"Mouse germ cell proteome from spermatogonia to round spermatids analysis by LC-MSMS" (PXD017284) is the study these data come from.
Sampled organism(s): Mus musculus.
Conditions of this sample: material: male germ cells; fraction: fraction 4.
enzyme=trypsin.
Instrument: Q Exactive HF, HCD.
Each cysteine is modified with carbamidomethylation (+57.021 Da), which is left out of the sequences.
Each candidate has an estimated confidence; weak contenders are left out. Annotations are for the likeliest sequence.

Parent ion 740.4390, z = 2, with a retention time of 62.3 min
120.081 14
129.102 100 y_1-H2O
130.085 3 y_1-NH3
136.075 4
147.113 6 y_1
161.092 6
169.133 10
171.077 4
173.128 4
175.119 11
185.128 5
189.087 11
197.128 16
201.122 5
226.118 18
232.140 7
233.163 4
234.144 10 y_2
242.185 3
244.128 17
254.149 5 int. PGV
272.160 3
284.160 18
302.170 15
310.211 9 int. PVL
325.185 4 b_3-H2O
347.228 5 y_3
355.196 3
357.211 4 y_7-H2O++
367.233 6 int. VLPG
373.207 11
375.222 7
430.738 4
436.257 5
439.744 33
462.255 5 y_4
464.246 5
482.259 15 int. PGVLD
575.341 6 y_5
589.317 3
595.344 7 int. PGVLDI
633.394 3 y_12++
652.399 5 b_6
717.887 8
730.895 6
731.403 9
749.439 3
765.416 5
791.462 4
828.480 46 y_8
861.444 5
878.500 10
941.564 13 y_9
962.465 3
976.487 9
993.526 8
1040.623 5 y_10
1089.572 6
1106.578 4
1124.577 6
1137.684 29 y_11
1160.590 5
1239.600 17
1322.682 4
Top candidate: VDKPVLPGVLDISK
Confidence: 0.99
Modifications: none
Elemental formula: C68H118N16O20
Share of listed intensity explained: 45%
From protein: Synaptonemal complex protein 2 (Sycp2, Q9CUU3)
Neutral mass: 1478.863 Da
Order not shown by the fragments: V1-D2, P7-V9